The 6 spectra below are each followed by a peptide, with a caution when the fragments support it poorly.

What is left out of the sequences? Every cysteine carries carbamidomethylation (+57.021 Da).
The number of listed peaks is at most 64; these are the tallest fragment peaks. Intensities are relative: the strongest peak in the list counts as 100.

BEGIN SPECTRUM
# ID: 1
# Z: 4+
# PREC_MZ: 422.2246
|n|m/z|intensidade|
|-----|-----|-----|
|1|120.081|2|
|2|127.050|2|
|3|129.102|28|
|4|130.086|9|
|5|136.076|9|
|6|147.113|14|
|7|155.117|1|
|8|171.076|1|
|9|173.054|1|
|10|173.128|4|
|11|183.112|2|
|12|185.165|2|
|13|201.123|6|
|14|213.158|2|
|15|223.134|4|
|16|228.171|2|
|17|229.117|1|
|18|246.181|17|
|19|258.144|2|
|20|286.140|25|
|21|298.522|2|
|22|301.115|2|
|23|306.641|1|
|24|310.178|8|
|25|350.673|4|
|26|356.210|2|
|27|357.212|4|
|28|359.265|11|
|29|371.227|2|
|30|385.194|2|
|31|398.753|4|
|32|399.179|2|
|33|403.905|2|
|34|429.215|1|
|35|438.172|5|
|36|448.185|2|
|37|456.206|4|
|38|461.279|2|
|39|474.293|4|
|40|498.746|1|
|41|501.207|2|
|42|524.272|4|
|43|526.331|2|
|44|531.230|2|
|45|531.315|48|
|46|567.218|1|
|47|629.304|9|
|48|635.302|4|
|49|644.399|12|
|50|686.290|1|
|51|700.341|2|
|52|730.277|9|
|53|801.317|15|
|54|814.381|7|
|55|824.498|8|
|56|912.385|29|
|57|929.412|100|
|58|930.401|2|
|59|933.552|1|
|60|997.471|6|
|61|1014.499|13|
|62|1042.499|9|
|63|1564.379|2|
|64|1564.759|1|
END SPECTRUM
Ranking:
  KAYEHANDLLGDIVK | fairly confident, 90%
PTMs: none; Calculated mass: 1684.8784 Da; Share of listed intensity explained: 78%; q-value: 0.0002; Residues whose order the peaks leave open: K1-H5
Identified fragments:
129.10  y1-H2O
130.09  y1-NH3
136.08  imm. Y
147.11  y1
173.05  int(GD)
183.11  b2-NH3
185.17  int(IV-CO)
201.12  int(DL-CO)
213.16  int(IV)
228.17  y2-H2O
229.12  int(DL)
246.18  y2
286.14  int(LGD)
301.12  int(AND)
306.64  b5-NH3²⁺
350.67  b6²⁺
359.27  y3
399.18  b7-NH3²⁺
438.17  int(HAND)
456.21  b8-H2O²⁺
474.29  y4
501.21  int(AYEH)
531.32  y5
629.30  b5
644.40  y6
700.34  b6
814.38  b7
912.39  b8-NH3
929.41  b8
1014.50  a9
1042.50  b9

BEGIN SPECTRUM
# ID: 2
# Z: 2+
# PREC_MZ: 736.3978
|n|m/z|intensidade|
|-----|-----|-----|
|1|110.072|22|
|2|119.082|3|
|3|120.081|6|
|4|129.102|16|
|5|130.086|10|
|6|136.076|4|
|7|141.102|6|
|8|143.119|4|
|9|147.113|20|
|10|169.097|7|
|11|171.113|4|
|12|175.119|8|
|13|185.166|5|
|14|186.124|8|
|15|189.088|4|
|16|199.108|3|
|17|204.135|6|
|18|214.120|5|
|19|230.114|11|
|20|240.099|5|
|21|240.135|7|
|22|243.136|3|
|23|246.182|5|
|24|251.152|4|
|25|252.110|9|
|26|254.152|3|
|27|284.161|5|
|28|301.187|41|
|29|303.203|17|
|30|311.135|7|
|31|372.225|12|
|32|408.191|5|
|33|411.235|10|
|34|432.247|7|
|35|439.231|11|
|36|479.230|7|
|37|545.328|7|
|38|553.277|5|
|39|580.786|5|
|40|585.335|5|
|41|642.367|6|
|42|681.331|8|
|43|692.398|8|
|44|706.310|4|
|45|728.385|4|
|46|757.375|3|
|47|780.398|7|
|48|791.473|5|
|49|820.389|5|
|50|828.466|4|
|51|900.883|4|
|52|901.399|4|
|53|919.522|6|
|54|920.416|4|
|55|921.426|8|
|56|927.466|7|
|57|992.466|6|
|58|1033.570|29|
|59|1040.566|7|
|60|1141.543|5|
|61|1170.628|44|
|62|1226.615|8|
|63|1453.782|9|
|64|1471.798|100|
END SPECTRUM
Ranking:
  TSLHNQVFLEGVK | confident, 99%
PTMs: none; Calculated mass: 1470.7831 Da; Share of listed intensity explained: 63%; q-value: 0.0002; Residues whose order the peaks leave open: T1-S2
Identified fragments:
110.07  imm. H
120.08  imm. F
129.10  y1-H2O
130.09  y1-NH3
147.11  y1
189.09  b2
243.14  int(LE)
246.18  y2
251.15  int(LH)
252.11  int(HN)
284.16  b3-H2O
303.20  y3
411.24  a4
432.25  y4
439.23  b4
545.33  y5
553.28  b5
642.37  y11²⁺
681.33  b6
692.40  y6
780.40  b7
791.47  y7
919.52  y8
927.47  b8
1033.57  y9
1040.57  b9
1170.63  y10
1226.62  b11
1471.80  precursor

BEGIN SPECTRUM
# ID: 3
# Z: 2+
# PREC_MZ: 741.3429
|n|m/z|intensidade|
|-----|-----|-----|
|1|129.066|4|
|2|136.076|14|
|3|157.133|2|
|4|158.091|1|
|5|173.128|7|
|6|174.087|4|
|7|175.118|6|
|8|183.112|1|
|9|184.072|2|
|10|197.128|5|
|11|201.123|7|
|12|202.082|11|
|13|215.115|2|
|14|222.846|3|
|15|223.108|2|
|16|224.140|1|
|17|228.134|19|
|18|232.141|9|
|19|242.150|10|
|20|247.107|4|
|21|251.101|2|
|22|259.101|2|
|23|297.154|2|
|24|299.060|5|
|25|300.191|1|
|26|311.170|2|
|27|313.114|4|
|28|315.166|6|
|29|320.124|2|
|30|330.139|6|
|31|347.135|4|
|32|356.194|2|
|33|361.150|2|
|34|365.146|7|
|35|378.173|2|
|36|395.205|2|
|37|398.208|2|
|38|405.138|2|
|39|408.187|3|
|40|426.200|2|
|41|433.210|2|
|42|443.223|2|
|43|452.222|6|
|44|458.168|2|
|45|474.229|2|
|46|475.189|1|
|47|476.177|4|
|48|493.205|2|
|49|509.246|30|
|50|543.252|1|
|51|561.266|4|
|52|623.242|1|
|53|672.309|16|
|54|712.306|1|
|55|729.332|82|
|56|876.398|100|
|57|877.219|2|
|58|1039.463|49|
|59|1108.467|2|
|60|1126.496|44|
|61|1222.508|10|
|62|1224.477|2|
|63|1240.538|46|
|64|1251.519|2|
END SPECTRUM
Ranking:
  GAINSYFGYGGYGR | confident, 99%
PTMs: none; Calculated mass: 1480.6735 Da; Share of listed intensity explained: 83%; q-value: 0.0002; Residues whose order the peaks leave open: G1-A2
Identified fragments:
129.07  b2
136.08  imm. Y
158.09  y1-NH3
174.09  int(NS-CO)
175.12  y1
184.07  int(NS-H2O)
202.08  int(NS)
215.12  y2-NH3
223.11  int(SY-CO)
224.14  b3-H2O
228.13  int(IN)
232.14  y2
242.15  b3
251.10  int(SY)
297.15  int(INS-H2O)
315.17  int(INS)
347.14  int(NSY-H2O)
356.19  b4
365.15  int(NSY)
378.17  y3-NH3
395.21  y3
426.20  b5-NH3
443.22  b5
452.22  y4
509.25  y5
672.31  y6
712.31  y7-NH3
729.33  y7
876.40  y8
1039.46  y9
1126.50  y10
1240.54  y11

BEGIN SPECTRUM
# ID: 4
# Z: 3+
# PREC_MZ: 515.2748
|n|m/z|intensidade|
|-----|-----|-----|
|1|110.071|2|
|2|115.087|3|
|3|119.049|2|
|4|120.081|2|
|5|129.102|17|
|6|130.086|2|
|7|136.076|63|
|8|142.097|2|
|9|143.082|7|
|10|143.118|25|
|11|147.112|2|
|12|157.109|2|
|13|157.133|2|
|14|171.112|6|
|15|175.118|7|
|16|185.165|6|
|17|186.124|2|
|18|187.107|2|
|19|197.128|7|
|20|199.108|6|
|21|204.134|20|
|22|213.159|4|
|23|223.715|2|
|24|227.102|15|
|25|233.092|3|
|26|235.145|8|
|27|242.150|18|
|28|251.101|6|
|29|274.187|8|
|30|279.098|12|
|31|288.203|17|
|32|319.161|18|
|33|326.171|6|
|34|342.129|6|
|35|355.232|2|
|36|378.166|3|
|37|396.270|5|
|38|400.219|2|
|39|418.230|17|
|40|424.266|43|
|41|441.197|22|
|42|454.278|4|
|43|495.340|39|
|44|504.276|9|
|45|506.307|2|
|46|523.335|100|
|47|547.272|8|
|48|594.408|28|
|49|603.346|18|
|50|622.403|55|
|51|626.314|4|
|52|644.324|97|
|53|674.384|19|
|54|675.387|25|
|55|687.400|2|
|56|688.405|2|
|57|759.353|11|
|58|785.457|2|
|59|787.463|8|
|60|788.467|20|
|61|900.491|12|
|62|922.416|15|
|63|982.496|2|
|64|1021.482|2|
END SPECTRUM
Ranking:
  RGPLVVYDPEVDGK | confident, 99%
PTMs: none; Calculated mass: 1542.8042 Da; Share of listed intensity explained: 73%; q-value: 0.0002; Residues whose order the peaks leave open: R1-L4
Identified fragments:
129.10  y1-H2O
130.09  y1-NH3
136.08  imm. Y
147.11  y1
185.17  int(LV-CO)
186.12  y2-H2O
187.11  y2-NH3
199.11  int(PE-CO)
204.13  y2
213.16  int(LV)
227.10  int(PE)
251.10  int(YD-CO)
279.10  int(YD)
319.16  y3
326.17  int(PEV)
342.13  int(DPE)
378.17  int(VYD)
396.27  a4
400.22  y4-H2O
418.23  y4
424.27  b4
441.20  int(DPEV)
495.34  a5
506.31  b5-NH3
523.34  b5
547.27  y5
594.41  a6
622.40  b6
626.31  y6-H2O
644.32  y6
759.35  y7
900.49  b8
922.42  y8
1021.48  y9

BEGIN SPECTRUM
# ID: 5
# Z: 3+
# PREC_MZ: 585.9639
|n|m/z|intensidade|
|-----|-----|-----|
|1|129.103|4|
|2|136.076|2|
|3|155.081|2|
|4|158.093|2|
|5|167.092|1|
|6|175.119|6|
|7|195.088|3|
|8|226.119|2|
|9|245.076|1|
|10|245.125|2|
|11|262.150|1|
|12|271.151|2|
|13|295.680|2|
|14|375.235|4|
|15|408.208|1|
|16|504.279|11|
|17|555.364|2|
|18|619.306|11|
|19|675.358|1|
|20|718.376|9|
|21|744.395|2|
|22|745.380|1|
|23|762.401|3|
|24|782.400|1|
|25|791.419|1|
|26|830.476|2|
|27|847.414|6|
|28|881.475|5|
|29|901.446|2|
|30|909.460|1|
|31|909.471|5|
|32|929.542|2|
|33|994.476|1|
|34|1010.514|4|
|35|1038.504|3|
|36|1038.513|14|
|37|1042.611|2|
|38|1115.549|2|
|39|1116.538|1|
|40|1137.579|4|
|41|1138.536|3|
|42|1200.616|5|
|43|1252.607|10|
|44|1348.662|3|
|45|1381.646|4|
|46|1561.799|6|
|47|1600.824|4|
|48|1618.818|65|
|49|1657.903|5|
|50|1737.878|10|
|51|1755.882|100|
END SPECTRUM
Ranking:
  HGGRPIGSFEVDELSR | confident, 99%
PTMs: none; Calculated mass: 1754.8700 Da; Share of listed intensity explained: 85%; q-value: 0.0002; Residues whose order the peaks leave open: G3-R4, P5-I6, G7-S8
Identified fragments:
158.09  y1-NH3
167.09  a2
175.12  y1
195.09  b2
245.08  int(DE)
245.13  y2-NH3
262.15  y2
271.15  int(GGR)
375.24  y3
408.21  b4
504.28  y4
619.31  y5
718.38  y6
744.40  b8-H2O
745.38  b8-NH3
762.40  b8
847.41  y7
881.48  a9
909.47  b9
994.48  y8
1010.51  a10
1038.51  b10
1137.58  b11
1138.54  y10
1252.61  b12
1348.66  y12
1381.65  b13
1561.80  y14
1600.82  y15-H2O
1618.82  y15
1755.88  precursor

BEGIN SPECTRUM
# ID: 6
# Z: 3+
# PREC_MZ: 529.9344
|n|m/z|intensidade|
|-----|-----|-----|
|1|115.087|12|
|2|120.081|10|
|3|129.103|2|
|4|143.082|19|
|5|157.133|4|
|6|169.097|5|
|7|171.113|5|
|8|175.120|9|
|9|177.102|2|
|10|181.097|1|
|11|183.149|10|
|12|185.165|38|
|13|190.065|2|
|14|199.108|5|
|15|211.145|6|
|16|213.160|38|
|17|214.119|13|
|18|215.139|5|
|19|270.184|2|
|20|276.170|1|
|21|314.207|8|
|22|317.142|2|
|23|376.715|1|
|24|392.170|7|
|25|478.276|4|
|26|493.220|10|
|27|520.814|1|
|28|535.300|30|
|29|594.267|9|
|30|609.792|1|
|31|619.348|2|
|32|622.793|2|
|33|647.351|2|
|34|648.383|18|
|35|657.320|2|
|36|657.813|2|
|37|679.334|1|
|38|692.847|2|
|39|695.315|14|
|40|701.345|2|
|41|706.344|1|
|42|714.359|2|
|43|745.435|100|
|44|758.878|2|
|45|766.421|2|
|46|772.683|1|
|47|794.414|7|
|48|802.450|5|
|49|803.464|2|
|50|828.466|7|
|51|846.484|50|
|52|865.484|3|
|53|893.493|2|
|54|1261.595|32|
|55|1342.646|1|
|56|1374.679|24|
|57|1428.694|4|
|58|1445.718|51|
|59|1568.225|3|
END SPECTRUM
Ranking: no reliable match

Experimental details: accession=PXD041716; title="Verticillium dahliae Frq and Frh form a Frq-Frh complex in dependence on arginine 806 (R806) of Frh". Derived from Verticillium dahliae JR2. Protease used: trypsin. Instrument | Q Exactive HF. Note that fragments of known charge are reported as if singly charged.